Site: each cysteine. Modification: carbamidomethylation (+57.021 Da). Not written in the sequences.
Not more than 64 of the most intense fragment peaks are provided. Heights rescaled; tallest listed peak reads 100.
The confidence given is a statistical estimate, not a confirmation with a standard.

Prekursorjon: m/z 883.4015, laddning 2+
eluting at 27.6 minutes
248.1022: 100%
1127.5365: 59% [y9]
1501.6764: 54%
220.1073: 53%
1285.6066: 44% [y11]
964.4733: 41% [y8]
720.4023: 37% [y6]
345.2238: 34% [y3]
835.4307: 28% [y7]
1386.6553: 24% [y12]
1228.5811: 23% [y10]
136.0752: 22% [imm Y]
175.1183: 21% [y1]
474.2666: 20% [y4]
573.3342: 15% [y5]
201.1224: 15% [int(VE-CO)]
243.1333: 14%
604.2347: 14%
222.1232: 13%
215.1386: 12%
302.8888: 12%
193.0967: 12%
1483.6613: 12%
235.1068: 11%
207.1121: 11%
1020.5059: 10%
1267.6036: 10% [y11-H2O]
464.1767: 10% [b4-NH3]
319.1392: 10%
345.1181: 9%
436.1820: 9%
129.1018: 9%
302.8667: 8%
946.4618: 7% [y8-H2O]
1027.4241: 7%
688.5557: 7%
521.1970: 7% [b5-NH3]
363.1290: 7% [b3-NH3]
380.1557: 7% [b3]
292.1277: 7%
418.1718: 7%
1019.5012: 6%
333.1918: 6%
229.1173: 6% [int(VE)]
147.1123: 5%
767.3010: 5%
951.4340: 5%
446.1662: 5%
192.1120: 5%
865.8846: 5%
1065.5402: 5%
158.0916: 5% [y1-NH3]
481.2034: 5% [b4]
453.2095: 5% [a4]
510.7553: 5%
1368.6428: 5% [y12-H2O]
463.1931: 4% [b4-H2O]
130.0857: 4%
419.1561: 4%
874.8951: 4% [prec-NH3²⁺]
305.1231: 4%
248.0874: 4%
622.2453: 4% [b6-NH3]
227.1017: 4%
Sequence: NKDTGTYEDFVEGLR plus a sodium ion in place of a proton (+21.982 Da), site not determined, high

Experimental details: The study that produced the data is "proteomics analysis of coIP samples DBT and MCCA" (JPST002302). The sample originates from Mus musculus. Sample conditions: genotype: wild type; treatment: anti-MCCA antibody pull-down. Protease: trypsin. These are HCD spectra acquired on Q Exactive.